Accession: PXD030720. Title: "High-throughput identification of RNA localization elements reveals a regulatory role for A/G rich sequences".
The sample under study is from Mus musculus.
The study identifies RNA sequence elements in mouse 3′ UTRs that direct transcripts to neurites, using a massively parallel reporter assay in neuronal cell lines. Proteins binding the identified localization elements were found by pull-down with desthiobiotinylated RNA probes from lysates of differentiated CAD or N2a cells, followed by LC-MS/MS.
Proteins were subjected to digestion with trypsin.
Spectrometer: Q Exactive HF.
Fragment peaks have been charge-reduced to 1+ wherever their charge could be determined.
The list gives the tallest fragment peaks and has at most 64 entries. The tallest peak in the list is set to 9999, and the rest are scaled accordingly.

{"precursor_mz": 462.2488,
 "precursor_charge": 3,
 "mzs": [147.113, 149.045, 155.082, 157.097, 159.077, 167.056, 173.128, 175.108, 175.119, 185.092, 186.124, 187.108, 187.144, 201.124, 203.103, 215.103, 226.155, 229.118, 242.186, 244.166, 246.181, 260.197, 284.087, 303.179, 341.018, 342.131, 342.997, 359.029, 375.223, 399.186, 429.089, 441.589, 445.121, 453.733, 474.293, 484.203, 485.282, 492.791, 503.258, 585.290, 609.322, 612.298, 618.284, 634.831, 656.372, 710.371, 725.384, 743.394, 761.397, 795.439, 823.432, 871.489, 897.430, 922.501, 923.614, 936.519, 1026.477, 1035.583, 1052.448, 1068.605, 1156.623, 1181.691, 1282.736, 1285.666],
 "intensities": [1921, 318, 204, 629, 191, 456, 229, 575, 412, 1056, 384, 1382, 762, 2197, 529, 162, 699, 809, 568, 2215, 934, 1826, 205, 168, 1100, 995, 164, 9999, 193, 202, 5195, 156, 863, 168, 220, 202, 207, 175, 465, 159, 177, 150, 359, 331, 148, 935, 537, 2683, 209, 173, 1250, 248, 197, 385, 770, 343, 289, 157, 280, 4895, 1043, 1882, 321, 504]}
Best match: VEGDLKGPDVDIK
Confidence: 99%
Not ruled out: none
Modifications: none; Formula: C60H101N15O22; Calculated monoisotopic mass: 1383.7246 Da; Bond coverage: 9 of 12; Species: Mus musculus
Ions assigned:
| m/z | ion |
|---|---|
| 743.39 | y7 |
| 201.12 | a2 |
| 147.11 | y1 |
| 260.20 | y2 |
| 1156.62 | y11 |
| 229.12 | b2 |
| 242.19 | y2-H2O |
| 725.38 | y7-H2O |
| 1285.67 | y12 |
| 871.49 | y8 |
| 474.29 | y4 |
| 375.22 | y3 |
| 492.79 | y9++ |